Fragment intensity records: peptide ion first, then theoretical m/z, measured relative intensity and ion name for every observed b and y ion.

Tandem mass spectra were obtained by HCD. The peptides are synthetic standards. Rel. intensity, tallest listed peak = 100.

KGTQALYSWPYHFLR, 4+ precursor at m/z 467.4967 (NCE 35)
175.119:30 (y1), 186.124:4 (b2), 243.637:3 (b5(2+)), 286.669:14 (y4(2+)), 287.171:7 (b3), 288.203:14 (y2), 368.200:11 (y5(2+)), 415.230:17 (b4), 416.727:68 (y6(2+)), 435.271:20 (y3)
486.267:62 (b5), 509.767:16 (y7(2+)), 553.283:8 (y8(2+)), 572.330:32 (y4), 599.351:24 (b6), 634.814:5 (y9(2+)), 735.394:20 (y5), 762.414:2 (b7), 832.446:100 (y6), 1018.526:5 (y7)
1105.558:5 (y8)

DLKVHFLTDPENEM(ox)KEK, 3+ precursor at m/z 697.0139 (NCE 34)
147.113:53 (y1), 229.118:10 (b2), 276.155:9 (y2), 297.174:16 (b5(2+)), 357.213:13 (b3), 370.708:21 (b6(2+)), 404.250:16 (y3), 427.250:10 (b7(2+)), 456.282:24 (b4), 477.774:18 (b8(2+))
510.737:100 (y8(2+)), 535.287:28 (b9(2+)), 551.286:17 (y4), 568.250:6 (y9(2+)), 583.814:6 (b10(2+)), 593.341:64 (b5), 680.328:10 (y5), 740.409:29 (b6), 794.371:32 (y6), 817.380:13 (y13(2+))
853.493:11 (b7), 866.914:8 (y14(2+)), 923.414:17 (y7), 954.541:13 (b8), 1020.467:58 (y8), 1069.568:27 (b9), 1135.494:11 (y9), 1236.541:18 (y10), 1349.625:6 (y11)

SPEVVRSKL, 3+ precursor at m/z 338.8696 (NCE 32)
132.102:31 (y1), 185.092:12 (b2), 260.197:6 (y2), 301.703:5 (y5(2+)), 314.135:4 (b3), 334.690:8 (b6(2+)), 347.229:9 (y3), 351.237:21 (y6(2+)), 415.758:17 (y7(2+)), 464.285:7 (y8(2+))
503.330:28 (y4), 602.398:100 (y5), 668.373:3 (b6), 701.467:88 (y6), 830.509:85 (y7)

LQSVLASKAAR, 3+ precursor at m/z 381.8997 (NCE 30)
159.100:4 (y3(2+)), 175.119:13 (y1), 242.150:17 (b2), 246.156:5 (y2), 266.664:10 (y5(2+)), 302.182:27 (y6(2+)), 317.193:29 (y3), 358.724:53 (y7(2+)), 408.259:11 (y8(2+)), 428.250:4 (b4)
445.288:20 (y4), 451.775:41 (y9(2+)), 515.804:8 (y10(2+)), 532.320:69 (y5), 603.357:100 (y6), 716.441:77 (y7), 815.510:8 (y8), 902.542:5 (y9)

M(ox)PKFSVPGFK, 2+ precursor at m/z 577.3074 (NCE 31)
147.113:27 (y1), 245.095:6 (b2), 294.181:16 (y2), 351.203:10 (y3), 373.190:7 (b3), 391.216:2 (y7(2+)), 448.255:100 (y4), 455.263:29 (y8(2+)), 503.790:17 (y9(2+)), 520.259:5 (b4)
547.324:6 (y5), 607.291:2 (b5), 634.356:27 (y6), 706.359:21 (b6), 781.424:65 (y7), 803.412:1 (b7), 860.433:13 (b8), 909.519:25 (y8), 1006.572:9 (y9)

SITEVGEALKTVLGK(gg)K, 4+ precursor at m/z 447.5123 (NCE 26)
147.113:2 (y1), 201.123:24 (b2), 280.182:2 (y4(2+)), 302.171:3 (b3), 357.901:1 (y9(3+)), 389.251:3 (y2), 419.922:1 (y11(3+)), 431.214:2 (b4), 444.287:2 (y7(2+)), 446.272:12 (y3)
452.945:4 (y12(3+)), 500.829:3 (y8(2+)), 529.642:17 (y14(3+)), 536.348:9 (y9(2+)), 559.356:14 (y4), 600.869:10 (y10(2+)), 629.380:51 (y11(2+)), 658.425:3 (y5), 678.914:100 (y12(2+)), 743.435:10 (y13(2+))
759.472:6 (y6), 887.567:2 (y7)

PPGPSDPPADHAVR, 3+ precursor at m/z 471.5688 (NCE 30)
175.119:7 (y1), 195.113:1 (b2), 241.645:9 (y4(2+)), 252.134:2 (b3), 274.187:2 (y2), 299.159:3 (y5(2+)), 345.224:10 (y3), 383.204:26 (y7(2+)), 431.730:100 (y8(2+)), 482.283:14 (y4)
551.246:65 (b6), 570.259:1 (b12(2+)), 581.286:4 (y11(2+)), 597.310:8 (y5), 609.797:5 (y12(2+)), 619.794:3 (b13(2+)), 648.299:1 (b7), 658.323:4 (y13(2+)), 668.347:11 (y6), 765.400:19 (y7)
862.453:13 (y8), 931.416:4 (b10)

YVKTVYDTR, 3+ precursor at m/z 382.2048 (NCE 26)
175.119:6 (y1), 263.139:7 (b2), 276.167:100 (y2), 277.632:7 (y4(2+)), 391.194:46 (y3), 441.738:15 (y7(2+)), 491.272:6 (y8(2+)), 492.282:11 (b4), 554.257:35 (y4), 591.350:6 (b5)
653.325:11 (y5), 754.373:33 (y6)

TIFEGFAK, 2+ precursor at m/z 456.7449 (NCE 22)
215.139:29 (b2), 349.679:4 (y6(2+)), 362.207:1 (b3), 406.221:2 (y7(2+)), 422.240:5 (y4), 551.282:6 (y5), 698.351:100 (y6), 811.435:2 (y7)